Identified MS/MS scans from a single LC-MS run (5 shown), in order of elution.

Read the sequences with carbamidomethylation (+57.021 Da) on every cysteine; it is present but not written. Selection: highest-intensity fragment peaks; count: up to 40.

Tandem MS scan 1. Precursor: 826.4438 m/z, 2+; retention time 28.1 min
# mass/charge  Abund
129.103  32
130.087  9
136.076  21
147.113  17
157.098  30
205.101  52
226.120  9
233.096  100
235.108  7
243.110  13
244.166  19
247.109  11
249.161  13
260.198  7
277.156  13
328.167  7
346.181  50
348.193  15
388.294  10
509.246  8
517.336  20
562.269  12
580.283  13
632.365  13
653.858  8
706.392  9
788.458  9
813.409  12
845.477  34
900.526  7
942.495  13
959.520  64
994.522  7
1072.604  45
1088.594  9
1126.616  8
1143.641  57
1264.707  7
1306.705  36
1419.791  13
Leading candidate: TMLYAINGGVDEKLK (prob. 0.99)
Ion assignments: y1-H2O 129.103, y1-NH3 130.087, Imm-Y 136.076, y1 147.113, internal-GV 157.098, a2 205.101, b2 233.096, internal-YA 235.108, internal-LY-CO 249.161, y2 260.198, internal-LY 277.156, b3-H2O 328.167, b3 346.181, internal-LYA 348.193, y3 388.294, b4 509.246, y4 517.336, b5-H2O 562.269, b5 580.283, y5 632.365, y12^2 653.858, y7 788.458, y8 845.477, y9-NH3 942.495, y9 959.520, y10 1072.604, y11-NH3 1126.616, y11 1143.641, y12 1306.705, y13 1419.791

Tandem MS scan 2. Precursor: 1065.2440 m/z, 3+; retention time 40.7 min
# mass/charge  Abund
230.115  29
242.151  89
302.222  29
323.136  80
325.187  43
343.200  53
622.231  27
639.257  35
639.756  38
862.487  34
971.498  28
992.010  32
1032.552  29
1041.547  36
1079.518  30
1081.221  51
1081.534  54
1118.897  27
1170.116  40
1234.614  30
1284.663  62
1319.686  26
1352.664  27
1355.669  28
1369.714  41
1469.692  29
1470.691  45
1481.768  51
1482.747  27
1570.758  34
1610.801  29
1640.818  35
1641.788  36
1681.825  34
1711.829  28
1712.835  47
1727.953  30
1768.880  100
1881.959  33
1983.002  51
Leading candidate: LQTLGLTQGTVVTISAEGEDEQKAVEHLVK (prob. 0.90)
Ion assignments: internal-QT 230.115, b2 242.151, b3-H2O 325.187, b3 343.200, y18^2 992.010, y19-H2O^2 1032.552, y19^2 1041.547, y22^2 1170.116, y24^2 1284.663, y26^2 1369.714, y13 1481.768, y14 1610.801, y15 1681.825, y16 1768.880, y17 1881.959, y18 1983.002

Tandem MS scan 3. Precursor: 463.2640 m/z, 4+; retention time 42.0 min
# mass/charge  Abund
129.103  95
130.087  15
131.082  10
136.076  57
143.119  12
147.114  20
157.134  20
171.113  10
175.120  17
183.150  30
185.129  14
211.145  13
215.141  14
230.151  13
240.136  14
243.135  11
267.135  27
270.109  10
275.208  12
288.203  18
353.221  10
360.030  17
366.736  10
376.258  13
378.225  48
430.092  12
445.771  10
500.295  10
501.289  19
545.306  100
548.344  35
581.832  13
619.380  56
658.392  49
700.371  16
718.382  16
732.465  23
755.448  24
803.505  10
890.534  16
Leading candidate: EKIFEALESALATATKK (prob. 0.99)
Ion assignments: y1-H2O 129.103, y1-NH3 130.087, y1 147.114, internal-AL-CO 157.134, internal-AL 185.129, internal-LE-CO 215.141, a2 230.151, b2-H2O 240.136, internal-LE 243.135, y2 275.208, b3-H2O 353.221, y7^2 366.736, y3 376.258, y11^3 378.225, y9^2 445.771, y10-H2O^2 501.289, y5 548.344, y6 619.380, b6-H2O 700.371, b6 718.382, y7 732.465, y8 803.505, y9 890.534

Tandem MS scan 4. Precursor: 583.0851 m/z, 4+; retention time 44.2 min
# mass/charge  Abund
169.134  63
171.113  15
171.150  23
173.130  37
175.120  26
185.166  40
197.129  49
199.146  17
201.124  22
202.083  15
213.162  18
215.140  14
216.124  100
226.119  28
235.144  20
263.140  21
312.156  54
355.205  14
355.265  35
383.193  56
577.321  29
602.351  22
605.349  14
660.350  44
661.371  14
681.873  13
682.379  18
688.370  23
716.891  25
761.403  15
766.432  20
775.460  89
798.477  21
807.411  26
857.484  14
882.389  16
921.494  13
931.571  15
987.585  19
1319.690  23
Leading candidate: AKSTLTPVVISNMDEIKELIK (prob. 0.90)
Ion assignments: b6 602.351, y11^2 660.350, b7-NH3 682.379, y12^2 716.891, y13^2 766.432, b8 798.477, y8 987.585, y11 1319.690

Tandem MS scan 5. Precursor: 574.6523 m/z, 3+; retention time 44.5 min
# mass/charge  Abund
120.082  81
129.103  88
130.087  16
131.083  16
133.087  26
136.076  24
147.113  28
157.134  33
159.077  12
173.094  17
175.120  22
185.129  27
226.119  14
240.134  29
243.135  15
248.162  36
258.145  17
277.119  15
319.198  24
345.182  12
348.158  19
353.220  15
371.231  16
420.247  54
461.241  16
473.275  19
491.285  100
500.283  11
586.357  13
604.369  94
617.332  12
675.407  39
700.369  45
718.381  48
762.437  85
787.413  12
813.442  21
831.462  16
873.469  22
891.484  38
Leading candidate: EKIFEALESALATATK (prob. 0.99)
Ion assignments: Imm-F 120.082, y1-H2O 129.103, y1-NH3 130.087, internal-SA-CO 131.083, y1 147.113, internal-AL-CO 157.134, internal-SA 159.077, internal-AT 173.094, internal-AL 185.129, b2-H2O 240.134, internal-LE 243.135, y2 248.162, b2 258.145, internal-FE 277.119, y3 319.198, internal-FEA 348.158, b3-H2O 353.220, b3 371.231, y4 420.247, internal-IFEA 461.241, y5-H2O 473.275, y5 491.285, b4-H2O 500.283, y6-H2O 586.357, y6 604.369, y7 675.407, b6-H2O 700.369, b6 718.381, y8 762.437, b7 831.462, y9-H2O 873.469, y9 891.484

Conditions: Proteolytic enzyme: trypsin. The spectra come from Q Exactive HF, and fragmentation was by HCD.